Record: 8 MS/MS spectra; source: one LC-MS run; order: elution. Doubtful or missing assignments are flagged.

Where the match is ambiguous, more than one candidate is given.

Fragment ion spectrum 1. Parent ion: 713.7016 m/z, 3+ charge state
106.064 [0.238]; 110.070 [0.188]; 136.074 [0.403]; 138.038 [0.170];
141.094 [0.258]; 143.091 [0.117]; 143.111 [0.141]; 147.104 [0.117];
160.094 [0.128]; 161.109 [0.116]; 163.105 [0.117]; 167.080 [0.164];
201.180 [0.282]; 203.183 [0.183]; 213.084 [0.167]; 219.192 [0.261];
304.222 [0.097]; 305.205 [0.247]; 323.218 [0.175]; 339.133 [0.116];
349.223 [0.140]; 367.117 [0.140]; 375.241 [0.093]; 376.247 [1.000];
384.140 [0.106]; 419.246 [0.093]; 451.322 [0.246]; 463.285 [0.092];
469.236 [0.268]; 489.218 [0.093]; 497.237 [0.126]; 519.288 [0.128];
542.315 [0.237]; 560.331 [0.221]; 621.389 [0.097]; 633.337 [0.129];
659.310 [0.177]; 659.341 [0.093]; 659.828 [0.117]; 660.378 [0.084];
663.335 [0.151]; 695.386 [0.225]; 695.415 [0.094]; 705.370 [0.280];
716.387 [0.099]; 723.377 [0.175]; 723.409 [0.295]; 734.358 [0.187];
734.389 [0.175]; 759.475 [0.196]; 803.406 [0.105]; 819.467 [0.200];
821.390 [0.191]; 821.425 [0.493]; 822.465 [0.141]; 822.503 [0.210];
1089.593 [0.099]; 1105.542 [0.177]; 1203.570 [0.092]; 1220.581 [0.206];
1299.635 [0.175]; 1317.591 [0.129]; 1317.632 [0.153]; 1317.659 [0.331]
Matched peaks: 519.288 is y5, 633.337 is y7, 734.389 is y8, 821.425 is y9, 1105.542 is y12, 1220.581 is y13, 1317.632 is y14, 376.247 is b1, 560.331 is b3, 723.409 is b4, 822.465 is b5, 803.406 is y9-H2O, 1203.570 is y13-NH3, 1299.635 is y14-H2O, 542.315 is b3-H2O, 497.237 is int PN[Deamidated]GNL, 136.074 is Y immonium
Call: [iTRAQ8plex]-APSYVPN[Deamidated]GNLSTGGSVTGR - probable, 85%
Chemical formula: C84[13C]7H147N26[15N]O32
Calculated mass: 2138.0911 Da
Order taken from the database: P2-S3, G8-L10, S15-R19

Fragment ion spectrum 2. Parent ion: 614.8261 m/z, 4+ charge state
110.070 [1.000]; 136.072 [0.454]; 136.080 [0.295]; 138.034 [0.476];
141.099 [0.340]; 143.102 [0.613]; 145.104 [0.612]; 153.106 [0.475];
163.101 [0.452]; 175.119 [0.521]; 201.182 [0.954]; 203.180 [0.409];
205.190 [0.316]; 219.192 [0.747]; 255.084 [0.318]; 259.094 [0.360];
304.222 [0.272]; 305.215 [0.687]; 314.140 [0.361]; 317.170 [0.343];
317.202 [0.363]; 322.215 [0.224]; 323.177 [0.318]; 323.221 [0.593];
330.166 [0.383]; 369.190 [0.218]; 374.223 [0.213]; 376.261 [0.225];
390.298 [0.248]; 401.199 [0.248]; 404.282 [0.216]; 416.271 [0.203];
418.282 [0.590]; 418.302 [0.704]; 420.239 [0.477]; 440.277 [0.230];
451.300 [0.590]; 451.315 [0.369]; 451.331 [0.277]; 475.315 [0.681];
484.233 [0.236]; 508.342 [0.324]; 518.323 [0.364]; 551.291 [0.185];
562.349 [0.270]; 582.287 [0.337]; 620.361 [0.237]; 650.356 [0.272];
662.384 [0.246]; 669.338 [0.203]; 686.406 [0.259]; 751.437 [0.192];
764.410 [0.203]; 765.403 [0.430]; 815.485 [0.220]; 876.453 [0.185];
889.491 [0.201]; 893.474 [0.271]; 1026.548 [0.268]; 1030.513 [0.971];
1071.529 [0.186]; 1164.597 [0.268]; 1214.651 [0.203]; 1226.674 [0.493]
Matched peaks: 175.119 is y1, 650.356 is y6, 764.410 is y7, 1030.513 is y9, 1214.651 is y11, 418.302 is b1, 475.315 is b2, 686.406 is b4, 317.170 is y6-NH3++, 876.453 is y16-H2O++, 390.298 is a1, 330.166 is int SEL, 110.070 is H immonium, 305.215 is whole tag
Call: [iTRAQ8plex]-IGPNEPSELAIHENAYGLAR via the M+1 peak - probable, 90%
Chemical formula: C101[13C]7H171N30[15N]O34
Calculated mass: 2454.2810 Da
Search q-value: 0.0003
Order taken from the database: P3-N4, E5-L9, A10-I11, H12-E13, A15-A19

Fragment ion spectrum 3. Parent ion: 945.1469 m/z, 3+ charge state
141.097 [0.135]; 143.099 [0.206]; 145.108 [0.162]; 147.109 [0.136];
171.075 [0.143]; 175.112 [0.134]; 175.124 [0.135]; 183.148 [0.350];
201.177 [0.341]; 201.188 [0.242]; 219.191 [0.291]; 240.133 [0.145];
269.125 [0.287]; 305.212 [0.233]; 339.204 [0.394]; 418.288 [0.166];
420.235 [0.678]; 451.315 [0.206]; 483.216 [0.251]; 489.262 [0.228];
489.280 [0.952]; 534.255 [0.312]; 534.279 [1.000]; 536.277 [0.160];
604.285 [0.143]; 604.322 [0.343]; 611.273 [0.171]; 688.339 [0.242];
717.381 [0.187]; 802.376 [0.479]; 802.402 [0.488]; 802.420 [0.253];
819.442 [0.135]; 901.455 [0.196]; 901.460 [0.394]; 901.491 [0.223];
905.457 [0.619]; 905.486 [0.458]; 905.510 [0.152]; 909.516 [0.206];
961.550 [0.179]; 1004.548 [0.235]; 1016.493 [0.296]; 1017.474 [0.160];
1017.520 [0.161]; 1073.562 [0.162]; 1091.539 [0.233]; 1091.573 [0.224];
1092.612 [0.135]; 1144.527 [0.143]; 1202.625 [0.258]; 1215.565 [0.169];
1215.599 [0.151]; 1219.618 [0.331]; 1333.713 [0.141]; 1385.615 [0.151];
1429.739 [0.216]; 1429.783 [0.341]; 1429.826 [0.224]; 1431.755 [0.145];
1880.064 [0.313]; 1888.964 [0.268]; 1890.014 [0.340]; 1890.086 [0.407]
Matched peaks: 489.280 is y4, 717.381 is y6, 905.457 is y8, 1004.548 is y9, 1091.573 is y10, 1219.618 is y11, 1429.783 is y13, 420.235 is b1, 534.279 is b2, 802.402 is b5, 901.460 is b6, 1016.493 is b7, 1215.599 is b9, 1073.562 is y10-H2O, 1202.625 is y11-NH3, 269.125 is int NPG, 339.204 is int PLQ, 483.216 is int PGNVD, 611.273 is int PGNVDQ, 305.212 is whole tag
Call: [iTRAQ8plex]-DNPGNVDQASTPLQSVSTLDLSNR via the M+1 peak - confident, 99%
Chemical formula: C110[13C]7H194N35[15N]O45
Calculated mass: 2831.4204 Da
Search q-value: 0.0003
Order taken from the database: P3-N5, Q8-A9, S10-T11, P12-L13, S17-T18, L19-D20, L21-R24

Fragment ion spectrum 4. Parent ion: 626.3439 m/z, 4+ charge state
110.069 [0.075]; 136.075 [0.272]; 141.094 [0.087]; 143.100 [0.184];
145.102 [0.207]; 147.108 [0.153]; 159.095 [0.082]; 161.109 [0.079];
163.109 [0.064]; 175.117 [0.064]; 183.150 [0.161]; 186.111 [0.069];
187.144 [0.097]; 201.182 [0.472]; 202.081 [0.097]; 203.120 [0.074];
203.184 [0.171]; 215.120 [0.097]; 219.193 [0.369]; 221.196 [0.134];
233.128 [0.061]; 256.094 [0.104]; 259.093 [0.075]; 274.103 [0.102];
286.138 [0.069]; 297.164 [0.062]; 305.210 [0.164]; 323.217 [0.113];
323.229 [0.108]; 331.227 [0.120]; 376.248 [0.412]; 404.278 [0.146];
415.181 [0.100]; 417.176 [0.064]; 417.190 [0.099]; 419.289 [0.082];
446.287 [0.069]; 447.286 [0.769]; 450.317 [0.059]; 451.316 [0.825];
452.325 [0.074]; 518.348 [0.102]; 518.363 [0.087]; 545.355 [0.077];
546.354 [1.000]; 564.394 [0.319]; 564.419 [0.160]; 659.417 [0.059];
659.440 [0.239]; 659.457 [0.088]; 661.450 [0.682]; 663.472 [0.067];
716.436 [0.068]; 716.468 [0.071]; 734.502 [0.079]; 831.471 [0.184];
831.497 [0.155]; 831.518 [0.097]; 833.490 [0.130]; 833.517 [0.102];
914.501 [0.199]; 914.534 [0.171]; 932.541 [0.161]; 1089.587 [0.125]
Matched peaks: no assignments
Call: none found

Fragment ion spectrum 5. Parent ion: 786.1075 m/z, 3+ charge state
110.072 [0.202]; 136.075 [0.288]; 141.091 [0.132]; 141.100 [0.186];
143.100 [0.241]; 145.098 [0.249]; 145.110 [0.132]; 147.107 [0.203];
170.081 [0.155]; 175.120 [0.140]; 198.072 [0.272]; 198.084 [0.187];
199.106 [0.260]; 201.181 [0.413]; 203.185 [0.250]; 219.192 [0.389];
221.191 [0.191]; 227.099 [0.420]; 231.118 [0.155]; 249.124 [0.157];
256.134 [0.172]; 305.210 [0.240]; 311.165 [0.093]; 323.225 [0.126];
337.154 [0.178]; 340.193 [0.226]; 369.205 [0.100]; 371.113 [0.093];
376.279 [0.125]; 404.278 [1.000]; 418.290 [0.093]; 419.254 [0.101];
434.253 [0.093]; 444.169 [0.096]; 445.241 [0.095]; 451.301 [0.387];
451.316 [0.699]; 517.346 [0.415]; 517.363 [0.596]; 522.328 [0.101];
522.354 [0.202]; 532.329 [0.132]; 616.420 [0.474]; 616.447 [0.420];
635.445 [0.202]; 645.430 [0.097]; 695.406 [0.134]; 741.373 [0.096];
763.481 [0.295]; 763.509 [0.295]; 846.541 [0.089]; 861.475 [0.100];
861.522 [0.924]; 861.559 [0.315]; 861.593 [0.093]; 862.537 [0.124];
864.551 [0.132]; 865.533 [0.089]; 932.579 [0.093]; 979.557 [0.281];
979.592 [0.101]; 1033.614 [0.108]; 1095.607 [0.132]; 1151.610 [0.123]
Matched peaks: 451.316 is y1, 522.354 is y2, 635.445 is y3, 861.522 is y5, 932.579 is y6, 1033.614 is y7, 404.278 is b1, 517.363 is b2, 763.509 is b4, 864.551 is b5, 979.592 is b6, 1151.610 is b8, 846.541 is b5-H2O, 376.279 is a1, 305.210 is whole tag
Call: [iTRAQ8plex]-VIVFTDN[Deamidated]GTATAPELAK[iTRAQ8plex] - probable, 90%
Chemical formula: C92[13C]14H174N24[15N]2O33
Calculated mass: 2355.3147 Da
Order taken from the database: V3-F4, N7-G8, T9-A10, P13-E14

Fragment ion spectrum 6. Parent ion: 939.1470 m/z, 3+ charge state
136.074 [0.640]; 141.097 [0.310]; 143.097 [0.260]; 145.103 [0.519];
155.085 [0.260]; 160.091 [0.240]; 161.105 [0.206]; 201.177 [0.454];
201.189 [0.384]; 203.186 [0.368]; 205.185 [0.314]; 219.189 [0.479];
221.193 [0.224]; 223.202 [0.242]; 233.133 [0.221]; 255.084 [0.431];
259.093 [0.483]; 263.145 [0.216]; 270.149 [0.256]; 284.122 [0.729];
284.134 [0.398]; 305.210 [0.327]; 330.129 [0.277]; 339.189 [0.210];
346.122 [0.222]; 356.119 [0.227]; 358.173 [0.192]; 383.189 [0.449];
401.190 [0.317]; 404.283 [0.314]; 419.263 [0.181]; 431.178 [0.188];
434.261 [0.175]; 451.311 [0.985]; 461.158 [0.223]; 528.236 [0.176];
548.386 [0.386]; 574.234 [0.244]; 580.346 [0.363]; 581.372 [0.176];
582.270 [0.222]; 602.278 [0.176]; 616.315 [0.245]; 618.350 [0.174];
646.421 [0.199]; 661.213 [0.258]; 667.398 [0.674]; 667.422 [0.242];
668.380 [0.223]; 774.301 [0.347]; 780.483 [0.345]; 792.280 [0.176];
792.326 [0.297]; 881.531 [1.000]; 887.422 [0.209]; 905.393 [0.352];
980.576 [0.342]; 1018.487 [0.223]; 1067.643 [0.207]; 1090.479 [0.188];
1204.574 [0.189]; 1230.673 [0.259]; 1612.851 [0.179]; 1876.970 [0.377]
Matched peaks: 451.311 is y1, 667.398 is y3, 780.483 is y4, 881.531 is y5, 980.576 is y6, 1067.643 is y7, 1230.673 is y8, 1612.851 is y12, 905.393 is b8, 1018.487 is b9, 401.190 is b4-H2O, 774.301 is b7-H2O, 136.074 is Y immonium
Call: ISMSEEDLLNAPGEVYSVTLSEK[iTRAQ8plex] - probable, 90%
Chemical formula: C115[13C]7H199N28[15N]O44S
Calculated mass: 2814.4152 Da
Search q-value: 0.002
Order taken from the database: I1-L8, N10-A11, P12-V15, S21-E22

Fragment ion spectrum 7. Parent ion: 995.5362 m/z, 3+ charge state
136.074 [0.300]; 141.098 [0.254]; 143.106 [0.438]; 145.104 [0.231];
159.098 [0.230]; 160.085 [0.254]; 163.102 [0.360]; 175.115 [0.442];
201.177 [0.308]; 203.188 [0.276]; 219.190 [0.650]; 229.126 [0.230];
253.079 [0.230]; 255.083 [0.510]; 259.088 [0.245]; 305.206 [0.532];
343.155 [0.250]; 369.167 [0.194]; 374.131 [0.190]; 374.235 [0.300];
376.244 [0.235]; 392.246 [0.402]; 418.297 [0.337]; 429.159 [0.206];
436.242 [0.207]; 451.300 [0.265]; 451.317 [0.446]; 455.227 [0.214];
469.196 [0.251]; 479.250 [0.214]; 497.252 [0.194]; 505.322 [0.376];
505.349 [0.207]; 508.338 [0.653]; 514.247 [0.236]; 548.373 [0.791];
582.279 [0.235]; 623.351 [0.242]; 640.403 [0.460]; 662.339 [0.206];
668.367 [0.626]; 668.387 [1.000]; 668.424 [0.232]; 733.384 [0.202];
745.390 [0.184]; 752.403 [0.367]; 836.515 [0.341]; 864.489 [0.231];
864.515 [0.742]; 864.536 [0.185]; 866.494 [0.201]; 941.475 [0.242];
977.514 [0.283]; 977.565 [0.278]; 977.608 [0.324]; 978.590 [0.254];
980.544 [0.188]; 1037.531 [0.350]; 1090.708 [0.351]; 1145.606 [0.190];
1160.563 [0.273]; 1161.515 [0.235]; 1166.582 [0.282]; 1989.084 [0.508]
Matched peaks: 451.317 is y1, 508.338 is y2, 752.403 is y4, 1037.531 is y7, 1166.582 is y8, 392.246 is b1, 505.322 is b2, 668.387 is b3, 864.515 is b5, 977.608 is b6, 640.403 is a3, 836.515 is a5, 374.131 is int SN[Deamidated]GN, 136.074 is Y immonium
Call: [iTRAQ8plex]-SLYPVLLSN[Deamidated]GNLLEEGDLEN[Deamidated]GK[iTRAQ8plex] - possible, 60%; [iTRAQ8plex]-SLYPVLLSNGNLLEEGDLEN[Deamidated]GK[iTRAQ8plex] via the M+1 peak - unlikely, 15%; [iTRAQ8plex]-SLYPVLLSNGN[Deamidated]LLEEGDLEN[Deamidated]GK[iTRAQ8plex] - unlikely, 5%

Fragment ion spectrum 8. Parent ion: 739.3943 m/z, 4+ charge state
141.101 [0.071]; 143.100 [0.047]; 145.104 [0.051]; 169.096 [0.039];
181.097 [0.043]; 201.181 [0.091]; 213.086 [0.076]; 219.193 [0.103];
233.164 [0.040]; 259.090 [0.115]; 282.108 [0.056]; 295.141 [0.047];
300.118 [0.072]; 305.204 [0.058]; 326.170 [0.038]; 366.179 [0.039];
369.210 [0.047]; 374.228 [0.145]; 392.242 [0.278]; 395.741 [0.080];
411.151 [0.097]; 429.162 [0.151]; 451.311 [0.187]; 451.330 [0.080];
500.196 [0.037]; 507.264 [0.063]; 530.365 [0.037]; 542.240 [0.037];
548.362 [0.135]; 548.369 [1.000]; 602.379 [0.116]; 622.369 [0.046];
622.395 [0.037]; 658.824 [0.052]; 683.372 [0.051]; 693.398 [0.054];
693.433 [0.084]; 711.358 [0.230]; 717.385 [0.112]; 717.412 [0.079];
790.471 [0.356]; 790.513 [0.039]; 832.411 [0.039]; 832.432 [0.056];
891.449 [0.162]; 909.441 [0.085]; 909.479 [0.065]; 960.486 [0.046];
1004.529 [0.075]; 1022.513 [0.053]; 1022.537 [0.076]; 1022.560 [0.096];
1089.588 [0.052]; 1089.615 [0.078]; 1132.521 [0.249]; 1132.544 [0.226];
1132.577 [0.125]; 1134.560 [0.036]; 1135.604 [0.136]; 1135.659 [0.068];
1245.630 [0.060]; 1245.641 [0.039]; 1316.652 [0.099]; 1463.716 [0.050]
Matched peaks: 451.311 is y1, 548.369 is y2, 790.513 is y4, 1089.615 is y7, 392.242 is b1, 602.379 is b3, 717.412 is b4, 832.432 is b5, 960.486 is b7, 1132.544 is b9, 1245.630 is b10, 1316.652 is b11, 1463.716 is b12, 282.108 is int PDS-H2O, 300.118 is int PDS, 326.170 is int PID, 366.179 is int AFF, 429.162 is int PDSE, 542.240 is int PDSEI
Call: [iTRAQ8plex]-SPIDN[Deamidated]GADGIAFFIAAPDSEIPK[iTRAQ8plex] - confident, 99%
Chemical formula: C120[13C]14H208N30[15N]2O42
Calculated mass: 2953.5534 Da
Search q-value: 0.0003
Order taken from the database: P2-I3, G6-A7, D8-G9, F13-A16, P17-S19, E20-I21

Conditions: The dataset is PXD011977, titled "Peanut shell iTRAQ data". The sample comes from Arachis hypogaea. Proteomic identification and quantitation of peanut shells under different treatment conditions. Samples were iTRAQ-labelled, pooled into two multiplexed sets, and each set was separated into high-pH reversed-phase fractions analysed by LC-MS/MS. Sample conditions: run type: fraction series; material: shell; extract: high-pH reversed-phase peptide fraction; itraq channels: mixed treatment conditions. Digest: trypsin. Which instrument? TripleTOF 5600.